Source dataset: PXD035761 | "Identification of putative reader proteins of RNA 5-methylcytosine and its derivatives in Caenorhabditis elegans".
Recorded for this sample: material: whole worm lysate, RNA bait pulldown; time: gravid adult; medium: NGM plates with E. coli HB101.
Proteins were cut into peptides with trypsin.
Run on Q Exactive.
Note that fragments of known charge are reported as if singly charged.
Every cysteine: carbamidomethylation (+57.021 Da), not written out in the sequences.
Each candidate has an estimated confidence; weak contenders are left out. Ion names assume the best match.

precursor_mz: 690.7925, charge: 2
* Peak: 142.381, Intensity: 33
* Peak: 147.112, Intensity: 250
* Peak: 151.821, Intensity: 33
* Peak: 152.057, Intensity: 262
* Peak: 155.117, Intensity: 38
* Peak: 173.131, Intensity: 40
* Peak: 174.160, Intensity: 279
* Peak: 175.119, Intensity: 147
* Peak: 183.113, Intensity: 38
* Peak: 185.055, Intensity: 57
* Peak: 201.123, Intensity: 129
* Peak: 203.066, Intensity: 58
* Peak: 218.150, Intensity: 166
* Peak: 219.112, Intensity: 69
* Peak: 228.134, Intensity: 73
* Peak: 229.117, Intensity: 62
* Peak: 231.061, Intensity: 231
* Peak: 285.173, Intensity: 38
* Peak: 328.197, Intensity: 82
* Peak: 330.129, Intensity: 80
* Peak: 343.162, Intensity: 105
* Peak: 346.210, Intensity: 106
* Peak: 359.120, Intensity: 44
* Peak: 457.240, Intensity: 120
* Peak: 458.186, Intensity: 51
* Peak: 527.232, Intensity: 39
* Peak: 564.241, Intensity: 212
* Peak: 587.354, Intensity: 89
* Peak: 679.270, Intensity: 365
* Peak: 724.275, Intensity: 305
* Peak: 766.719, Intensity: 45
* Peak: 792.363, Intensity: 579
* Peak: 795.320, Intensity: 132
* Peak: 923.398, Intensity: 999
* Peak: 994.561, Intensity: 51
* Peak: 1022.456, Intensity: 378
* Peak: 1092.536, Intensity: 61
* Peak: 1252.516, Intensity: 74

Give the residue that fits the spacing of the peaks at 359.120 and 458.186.
The observed gap, 99.066, agrees with the residue mass of valine (V), 99.068.

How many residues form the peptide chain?
12 amino acid residues.

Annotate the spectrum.
175.119 is y1+, 201.123 is internal LD-CO, 203.066 is internal N[Deamidated]D-CO, 229.117 is internal LD, 231.061 is internal N[Deamidated]D, 330.129 is internal N[Deamidated]DV, 359.120 is b4+, 458.186 is b5+, 564.241 is y4+, 679.270 is y5+, 792.363 is y6+, 923.398 is y7+, 1022.456 is y8+, 1252.516 is y10+

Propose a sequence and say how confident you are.
GAN[Deamidated]DVMLDEMER
Estimated confidence: 98%